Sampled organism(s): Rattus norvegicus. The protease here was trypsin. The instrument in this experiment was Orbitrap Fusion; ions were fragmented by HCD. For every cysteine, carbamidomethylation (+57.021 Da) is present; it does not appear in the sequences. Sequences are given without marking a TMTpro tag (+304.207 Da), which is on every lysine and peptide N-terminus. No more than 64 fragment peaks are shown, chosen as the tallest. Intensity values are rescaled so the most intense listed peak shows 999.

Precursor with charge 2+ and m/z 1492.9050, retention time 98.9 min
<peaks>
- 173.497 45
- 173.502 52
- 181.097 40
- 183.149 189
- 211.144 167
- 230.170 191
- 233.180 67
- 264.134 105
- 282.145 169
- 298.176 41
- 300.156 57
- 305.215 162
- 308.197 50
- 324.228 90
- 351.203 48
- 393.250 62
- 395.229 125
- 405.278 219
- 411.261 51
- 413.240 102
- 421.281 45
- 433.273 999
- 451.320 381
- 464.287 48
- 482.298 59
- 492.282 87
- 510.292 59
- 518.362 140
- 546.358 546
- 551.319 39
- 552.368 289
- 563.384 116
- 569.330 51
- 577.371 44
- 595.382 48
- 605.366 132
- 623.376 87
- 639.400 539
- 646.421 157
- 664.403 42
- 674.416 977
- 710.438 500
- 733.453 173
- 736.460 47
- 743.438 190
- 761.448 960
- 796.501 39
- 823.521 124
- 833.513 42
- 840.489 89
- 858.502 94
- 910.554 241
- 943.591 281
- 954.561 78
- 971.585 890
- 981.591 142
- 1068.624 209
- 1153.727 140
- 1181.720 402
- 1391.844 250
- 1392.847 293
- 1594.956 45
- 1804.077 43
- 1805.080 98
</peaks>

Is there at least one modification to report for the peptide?
No, none.

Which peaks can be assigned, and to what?
451.320 -> y1 +K, 552.368 -> y2 +T, 639.400 -> y3 +S, 710.438 -> y4 +A, 823.521 -> y5 +I, 910.554 -> y6 +S, 981.591 -> y7 +A, 1391.844 -> y11, 433.273 -> b1 +Q, 546.358 -> b2 +L, 674.416 -> b3 +Q, 761.448 -> b4 +S, 858.502 -> b5 +P, 971.585 -> b6 +L, 1181.720 -> b8 +PL, 1804.077 -> b14, 743.438 -> b4-H2O, 840.489 -> b5-H2O, 954.561 -> b6-NH3, 405.278 -> a1, 518.362 -> a2, 646.421 -> a3, 733.453 -> a4, 943.591 -> a6, 1153.727 -> a8, 183.149 -> int. PL-CO, 211.144 -> int. PL, 282.145 -> int. PTT-H2O, 298.176 -> int. SPL, 300.156 -> int. PTT, 308.197 -> int. PLP, 324.228 -> int. LPL, 395.229 -> int. SPLP, 411.261 -> int. PLLS, 413.240 -> int. LPTT, 421.281 -> int. PLPL, 482.298 -> int. PLLSA, 510.292 -> int. PLPTT, 569.330 -> int. PLLSAS, 623.376 -> int. PLPTTL, 305.215 -> intact tag, 1392.847 -> y11 iso1

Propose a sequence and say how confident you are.
1) QLQSPLPLPTTLPLLSASIASTK [0.99]